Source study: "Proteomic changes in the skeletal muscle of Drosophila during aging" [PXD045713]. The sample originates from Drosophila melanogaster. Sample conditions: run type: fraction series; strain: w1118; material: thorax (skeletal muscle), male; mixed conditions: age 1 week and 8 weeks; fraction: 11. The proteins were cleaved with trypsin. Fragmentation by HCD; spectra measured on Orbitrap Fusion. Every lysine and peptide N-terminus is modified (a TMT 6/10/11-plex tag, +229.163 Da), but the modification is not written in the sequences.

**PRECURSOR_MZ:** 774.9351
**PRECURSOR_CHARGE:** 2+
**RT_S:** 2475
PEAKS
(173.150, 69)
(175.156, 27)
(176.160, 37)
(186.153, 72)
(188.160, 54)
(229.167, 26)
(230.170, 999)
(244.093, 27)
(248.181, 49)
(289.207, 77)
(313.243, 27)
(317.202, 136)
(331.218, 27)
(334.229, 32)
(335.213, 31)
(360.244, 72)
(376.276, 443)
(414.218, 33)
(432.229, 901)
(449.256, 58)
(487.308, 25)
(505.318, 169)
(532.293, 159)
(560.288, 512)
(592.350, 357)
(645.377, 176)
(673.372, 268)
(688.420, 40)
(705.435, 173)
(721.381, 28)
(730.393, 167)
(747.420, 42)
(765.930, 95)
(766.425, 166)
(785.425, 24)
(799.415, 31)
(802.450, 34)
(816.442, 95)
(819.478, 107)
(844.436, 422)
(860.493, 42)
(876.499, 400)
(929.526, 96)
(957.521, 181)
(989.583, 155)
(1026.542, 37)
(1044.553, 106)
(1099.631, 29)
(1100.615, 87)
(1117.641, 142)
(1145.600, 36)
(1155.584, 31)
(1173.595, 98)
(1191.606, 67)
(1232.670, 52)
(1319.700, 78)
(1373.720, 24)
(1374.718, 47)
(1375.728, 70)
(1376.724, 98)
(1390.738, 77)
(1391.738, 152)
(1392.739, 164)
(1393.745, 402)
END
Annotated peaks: y1 at 376.276, y2 at 505.318, y3 at 592.350, y4 at 705.435, y5 at 819.478, y6 at 876.499, y7 at 989.583, y8 at 1117.641, y9 at 1232.670, b1 at 317.202, b2 at 432.229, b3 at 560.288, b4 at 673.372, b5 at 730.393, b6 at 844.436, b7 at 957.521, b8 at 1044.553, b9 at 1173.595, y2-H2O at 487.308, y5-NH3 at 802.450, y8-H2O at 1099.631, y8-NH3 at 1100.615, b2-H2O at 414.218, b8-H2O at 1026.542, b9-H2O at 1155.584, a1 at 289.207, a3 at 532.293, a4 at 645.377, a6 at 816.442, a7 at 929.526, a9 at 1145.600, precursor-H2O^2 at 765.930, precursor-NH3^2 at 766.425, int DQ at 244.093, tag ion at 230.170
ID: SDQLGNLSEK (prob. 0.99)
Mods: only the fixed ones; Formula: C60[13C]8H115N15[15N]2O23; Matched intensity: 78%; Cleavages seen: 9 of 9; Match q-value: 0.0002; Source protein: Large ribosomal subunit protein mL50 (mRpL50, Q9V3E3); Location: 76-85